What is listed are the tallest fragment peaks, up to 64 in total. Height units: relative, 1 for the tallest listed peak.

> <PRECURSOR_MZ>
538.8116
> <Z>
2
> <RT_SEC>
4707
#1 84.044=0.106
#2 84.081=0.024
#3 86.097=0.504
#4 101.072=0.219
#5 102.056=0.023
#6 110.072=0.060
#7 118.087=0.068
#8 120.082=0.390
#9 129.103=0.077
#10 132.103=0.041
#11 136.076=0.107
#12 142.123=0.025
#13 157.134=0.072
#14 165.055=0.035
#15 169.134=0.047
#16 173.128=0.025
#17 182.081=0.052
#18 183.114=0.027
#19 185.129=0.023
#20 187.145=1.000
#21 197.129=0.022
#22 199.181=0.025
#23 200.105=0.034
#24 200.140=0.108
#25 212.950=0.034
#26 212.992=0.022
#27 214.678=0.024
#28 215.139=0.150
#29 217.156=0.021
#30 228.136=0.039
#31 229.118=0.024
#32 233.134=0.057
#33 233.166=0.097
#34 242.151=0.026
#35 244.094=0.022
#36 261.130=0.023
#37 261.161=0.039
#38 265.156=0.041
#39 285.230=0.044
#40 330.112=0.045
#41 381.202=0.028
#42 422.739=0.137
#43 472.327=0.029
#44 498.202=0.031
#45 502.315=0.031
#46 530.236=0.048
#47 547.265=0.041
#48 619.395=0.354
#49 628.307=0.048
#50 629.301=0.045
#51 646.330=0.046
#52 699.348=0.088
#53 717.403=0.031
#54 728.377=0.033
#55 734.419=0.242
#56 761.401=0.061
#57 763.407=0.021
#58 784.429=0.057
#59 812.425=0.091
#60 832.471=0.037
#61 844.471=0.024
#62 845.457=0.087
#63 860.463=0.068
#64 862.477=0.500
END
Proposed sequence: TLQDFRVVV
Estimated probability: 99%
Other possibilities: none close
Modified residues: none; Calculated monoisotopic mass: 1075.6026 Da; Mass error: +5.6 ppm; Intensity explained: 70%; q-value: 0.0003; Protein: DIS3-like exonuclease 1 (DIS3L, Q8TF46); Taxon: Homo sapiens
Labelled peaks:
118.087: y(1)
217.156: y(2)
472.327: y(4)
619.395: y(5)
734.419: y(6)
862.477: y(7)
215.139: b(2)
761.401: b(6)
381.202: b(6)^2+
860.463: b(7)
717.403: y(6)-NH3
844.471: y(7)-H2O
845.457: y(7)-NH3
422.739: y(7)-H2O^2+
197.129: b(2)-H2O
187.145: a(2)
832.471: a(7)
242.151: int. LQ
244.094: int. QD
502.315: int. FRVV
547.265: int. QDFR
84.044: Imm-Q-NH3
86.097: Imm-L/I
101.072: Imm-Q
120.082: Imm-F

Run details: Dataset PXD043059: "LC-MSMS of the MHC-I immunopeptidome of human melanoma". Organism: Homo sapiens. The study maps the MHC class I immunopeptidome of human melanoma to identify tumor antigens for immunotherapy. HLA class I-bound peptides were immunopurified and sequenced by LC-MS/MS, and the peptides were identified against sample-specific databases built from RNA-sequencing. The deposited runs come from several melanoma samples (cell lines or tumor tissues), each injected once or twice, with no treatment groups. Sample details: extract: MHC class I immunoprecipitated peptides. The samples were not digested with a protease. Acquisition instrument: orbitrap.